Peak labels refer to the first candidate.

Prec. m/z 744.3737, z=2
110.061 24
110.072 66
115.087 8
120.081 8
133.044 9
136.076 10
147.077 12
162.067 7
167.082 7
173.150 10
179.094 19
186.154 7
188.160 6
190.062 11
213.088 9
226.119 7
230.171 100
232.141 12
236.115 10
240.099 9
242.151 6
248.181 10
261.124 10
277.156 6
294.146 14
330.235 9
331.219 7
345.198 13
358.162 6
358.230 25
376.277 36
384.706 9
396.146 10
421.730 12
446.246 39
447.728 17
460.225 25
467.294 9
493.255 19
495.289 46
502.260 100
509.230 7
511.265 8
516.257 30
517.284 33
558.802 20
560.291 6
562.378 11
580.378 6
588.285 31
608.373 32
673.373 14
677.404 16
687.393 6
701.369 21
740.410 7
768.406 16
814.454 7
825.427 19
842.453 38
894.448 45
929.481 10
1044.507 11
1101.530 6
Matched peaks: 110.072 (Imm-H); 230.171 (whole tag); 330.235 (a1); 358.230 (b1); 376.277 (y1); 467.294 (a2); 495.289 (b2); 580.378 (a3); 608.373 (b3); 677.404 (b4-H3PO4)
Putative peptide: (tmt)-QHIS(ph)LS(ph)GK(tmt)
Chance of being right: 99%
Modifications: a TMT 6/10/11-plex tag on the N-terminus, phosphorylation on S4, phosphorylation on S6 and a TMT 6/10/11-plex tag on K8; Formula: C53[13C]8H106N14[15N]2O22P2; Explained intensity: 29%; Bond coverage: 4 of 7; Order not shown by the fragments: S4-G7

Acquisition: Sample source (organism): Mus musculus. The study examines signaling changes underlying beta-cell dysfunction in obese diabetic db/db mice and their recovery toward a normal phenotype when moved from a hyperglycemic to a euglycemic environment. Pancreatic islets from db/db and wild-type mice were profiled by TMT-based quantitative phosphoproteomics and sialylated N-glycopeptide proteomics. Sample conditions: strain: C57BL/6J; material: pancreatic islets.